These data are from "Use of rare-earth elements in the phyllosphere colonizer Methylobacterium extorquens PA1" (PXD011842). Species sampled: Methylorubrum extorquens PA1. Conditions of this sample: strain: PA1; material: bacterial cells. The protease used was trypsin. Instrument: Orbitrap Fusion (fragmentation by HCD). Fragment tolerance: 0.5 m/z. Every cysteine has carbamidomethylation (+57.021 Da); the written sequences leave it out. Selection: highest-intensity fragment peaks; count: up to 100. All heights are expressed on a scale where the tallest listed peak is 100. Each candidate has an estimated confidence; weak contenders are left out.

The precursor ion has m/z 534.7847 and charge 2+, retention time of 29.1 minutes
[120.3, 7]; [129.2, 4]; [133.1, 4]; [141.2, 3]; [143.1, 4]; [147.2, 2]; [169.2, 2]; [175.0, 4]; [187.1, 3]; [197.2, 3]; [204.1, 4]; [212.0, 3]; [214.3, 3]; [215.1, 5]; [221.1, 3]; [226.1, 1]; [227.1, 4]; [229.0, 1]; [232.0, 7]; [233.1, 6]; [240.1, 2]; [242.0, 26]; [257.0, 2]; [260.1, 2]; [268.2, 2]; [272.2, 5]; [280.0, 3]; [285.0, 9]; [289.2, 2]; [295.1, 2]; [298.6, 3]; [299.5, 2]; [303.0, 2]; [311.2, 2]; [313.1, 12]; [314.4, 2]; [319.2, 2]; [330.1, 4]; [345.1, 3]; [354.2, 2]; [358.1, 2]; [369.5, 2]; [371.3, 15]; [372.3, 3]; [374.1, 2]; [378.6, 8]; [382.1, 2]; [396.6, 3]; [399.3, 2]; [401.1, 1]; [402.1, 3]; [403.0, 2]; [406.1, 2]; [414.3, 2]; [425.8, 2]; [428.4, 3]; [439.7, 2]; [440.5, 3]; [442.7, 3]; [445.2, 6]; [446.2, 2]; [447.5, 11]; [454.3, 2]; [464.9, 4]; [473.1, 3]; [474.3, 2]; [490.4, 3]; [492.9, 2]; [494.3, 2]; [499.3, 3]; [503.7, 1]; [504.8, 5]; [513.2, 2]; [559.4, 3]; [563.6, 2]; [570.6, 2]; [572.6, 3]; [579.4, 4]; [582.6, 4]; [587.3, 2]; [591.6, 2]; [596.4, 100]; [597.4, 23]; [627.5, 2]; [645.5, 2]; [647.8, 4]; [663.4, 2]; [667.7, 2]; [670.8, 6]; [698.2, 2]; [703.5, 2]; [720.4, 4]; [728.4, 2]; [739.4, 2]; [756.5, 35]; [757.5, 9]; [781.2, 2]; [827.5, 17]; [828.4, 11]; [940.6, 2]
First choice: AGLACPQPVR
How sure: secure, 99%
Precursor mass error: +0.2 ppm
Matched intensity: 56%
Bonds covered: 7 of 9
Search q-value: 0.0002
Protein: Homoserine kinase (thrB, A0A2N9AR98)
Neutral mass: 1067.555 Da
Residues whose order the peaks leave open: A1-G2, P8-V9
Identified fragments: 596.4 -> y5, 756.5 -> y6, 242.0 -> b3, 597.4 -> y5 M+1, 827.5 -> y7, 371.3 -> y3, 313.1 -> b4, 828.4 -> y7 M+1, 757.5 -> y6 M+1, 285.0 -> a4, 378.6 -> y6++, 579.4 -> y5-NH3, 175.0 -> y1, 129.2 -> b2, 473.1 -> b5, 372.3 -> y3 M+1, 499.3 -> y4, 214.3 -> a3, 354.2 -> y3-NH3